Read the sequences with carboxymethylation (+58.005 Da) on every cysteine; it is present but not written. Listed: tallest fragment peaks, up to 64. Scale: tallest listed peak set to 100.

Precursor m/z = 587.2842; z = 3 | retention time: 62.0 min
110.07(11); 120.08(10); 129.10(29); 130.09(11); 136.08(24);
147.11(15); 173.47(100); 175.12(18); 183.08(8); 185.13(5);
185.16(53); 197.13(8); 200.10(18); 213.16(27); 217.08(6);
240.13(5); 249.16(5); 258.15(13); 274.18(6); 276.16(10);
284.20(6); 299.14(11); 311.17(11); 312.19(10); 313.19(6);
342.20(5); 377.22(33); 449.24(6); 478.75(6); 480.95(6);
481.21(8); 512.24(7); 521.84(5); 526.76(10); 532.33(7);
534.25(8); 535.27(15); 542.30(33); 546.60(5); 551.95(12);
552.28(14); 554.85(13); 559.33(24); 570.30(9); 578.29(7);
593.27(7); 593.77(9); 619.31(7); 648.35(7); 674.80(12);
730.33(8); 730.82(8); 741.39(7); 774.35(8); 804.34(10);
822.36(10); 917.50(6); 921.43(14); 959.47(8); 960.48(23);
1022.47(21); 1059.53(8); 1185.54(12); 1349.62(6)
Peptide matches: {"VLAQYYTVT(+27.99)DEHHR": 0.85}
Chemical formula: C78H114N22O25; Bonds covered: 10 of 13; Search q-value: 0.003; Protein: Cell growth-regulating nucleolar protein (LYAR, Q9NX58); Position in protein: 336-349; Protein's organism: Homo sapiens; Observed mass: 1758.831 Da; Order not fixed by the main ion series: V1-L2, T9-D10
Fragment annotation:
mz,ion
110.07,immonium H
136.08,immonium Y
175.12,y1+
185.16,a2+
213.16,b2+
284.20,b3+
313.19,internal-LAQ
449.24,y3+
578.29,y4+
593.27,y9++
593.77,y9++ isotope
674.80,y10++
730.33,y11-NH3++
774.35,y12++
804.34,y6-H2O+
822.36,y6+
921.43,y7+
1022.47,y8+
1185.54,y9+

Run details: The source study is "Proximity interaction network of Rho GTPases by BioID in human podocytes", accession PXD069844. The biological source of the sample is Homo sapiens. Experimental condition: material: immortalized podocytes, streptavidin pulldown; treatment: BioID bait Rac1; genotype: nucleotide-free mutant. The digestion used trypsin. Spectra were acquired on Orbitrap Fusion.